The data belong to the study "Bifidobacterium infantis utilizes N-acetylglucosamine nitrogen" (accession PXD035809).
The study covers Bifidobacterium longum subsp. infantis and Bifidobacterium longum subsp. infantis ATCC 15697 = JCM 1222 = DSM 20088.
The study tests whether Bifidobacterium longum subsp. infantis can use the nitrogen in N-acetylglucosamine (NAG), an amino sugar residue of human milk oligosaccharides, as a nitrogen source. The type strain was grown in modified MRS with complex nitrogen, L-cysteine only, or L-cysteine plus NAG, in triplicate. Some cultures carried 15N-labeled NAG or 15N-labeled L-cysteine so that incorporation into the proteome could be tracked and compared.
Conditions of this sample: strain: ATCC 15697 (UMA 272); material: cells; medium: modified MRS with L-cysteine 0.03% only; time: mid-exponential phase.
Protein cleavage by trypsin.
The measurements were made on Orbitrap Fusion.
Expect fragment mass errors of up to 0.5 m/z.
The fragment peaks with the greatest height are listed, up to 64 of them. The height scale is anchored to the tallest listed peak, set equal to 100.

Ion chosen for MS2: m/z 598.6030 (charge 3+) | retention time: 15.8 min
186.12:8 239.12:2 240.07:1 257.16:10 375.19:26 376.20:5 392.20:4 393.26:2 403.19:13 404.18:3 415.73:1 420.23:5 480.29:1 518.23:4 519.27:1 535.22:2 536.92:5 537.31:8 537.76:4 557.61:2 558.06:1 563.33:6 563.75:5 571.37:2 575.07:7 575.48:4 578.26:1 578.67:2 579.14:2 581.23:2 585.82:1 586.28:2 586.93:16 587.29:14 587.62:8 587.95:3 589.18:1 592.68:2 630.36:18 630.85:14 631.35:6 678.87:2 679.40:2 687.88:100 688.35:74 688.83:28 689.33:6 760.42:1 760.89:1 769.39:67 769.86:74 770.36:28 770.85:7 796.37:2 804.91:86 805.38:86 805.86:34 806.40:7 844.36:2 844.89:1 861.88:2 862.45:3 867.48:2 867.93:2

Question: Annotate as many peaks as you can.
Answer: 630.36 y(12)²⁺, 687.88 y(13)²⁺ +D, 769.39 y(14)²⁺ +Y, 804.91 y(15)²⁺ +A, 861.88 y(16)²⁺ +N, 186.12 b(2) +AN, 257.16 b(3) +A, 420.23 b(4) +Y, 535.22 b(5) +D, 239.12 b(3)-H2O, 403.19 b(4)-NH3, 518.23 b(5)-NH3, 537.31 y(10)²⁺ or y(15)³⁺, 404.18 b(4)-NH3 13C

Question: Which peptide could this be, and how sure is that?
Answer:
1) ANAYDADNESHSTATVK (confidence 0.99)

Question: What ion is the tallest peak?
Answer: The ion y(13)²⁺ gives the peak at m/z 687.88; it corresponds to the last 13 residues (DADNESHSTATVK), charge 2+.

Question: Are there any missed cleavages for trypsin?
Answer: No site was missed.